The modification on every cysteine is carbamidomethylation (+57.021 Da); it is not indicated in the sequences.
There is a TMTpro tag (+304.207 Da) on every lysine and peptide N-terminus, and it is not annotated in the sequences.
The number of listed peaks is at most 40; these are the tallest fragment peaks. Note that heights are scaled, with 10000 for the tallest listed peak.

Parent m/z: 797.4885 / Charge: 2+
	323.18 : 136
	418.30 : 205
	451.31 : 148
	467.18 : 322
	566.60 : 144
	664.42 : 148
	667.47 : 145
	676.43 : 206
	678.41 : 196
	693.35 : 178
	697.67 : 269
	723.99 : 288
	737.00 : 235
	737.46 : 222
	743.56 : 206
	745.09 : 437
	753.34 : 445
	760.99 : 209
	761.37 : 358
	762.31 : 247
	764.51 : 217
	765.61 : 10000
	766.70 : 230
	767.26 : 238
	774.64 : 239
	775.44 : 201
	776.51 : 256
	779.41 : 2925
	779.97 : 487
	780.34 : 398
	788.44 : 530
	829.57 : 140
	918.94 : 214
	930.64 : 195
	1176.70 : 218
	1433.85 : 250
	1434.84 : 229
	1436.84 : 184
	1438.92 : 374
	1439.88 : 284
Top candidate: LM[Oxidation]VTAPFLLLR (fair, 65%)
Precursor neutral mass: 1592.962 Da
Peaks accounted for:
| m/z | ion |
|---|---|
| 765.61 | b4 |
| 788.44 | p-H2O^2+ |
| 766.70 | b4 M+1 |
| 737.46 | a4 |
| 1176.70 | y10 |
| 418.30 | b1 |
| 664.42 | b3 |

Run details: The analysed material came from Streptomyces formicae. Conditions of this sample: material: whole-cell biomass; medium: SFM agar; time: 5 days growth. Digested with trypsin. Instrument: Orbitrap Eclipse; fragmentation: CID. Low-resolution MS/MS; allow 0.5 m/z on fragment masses.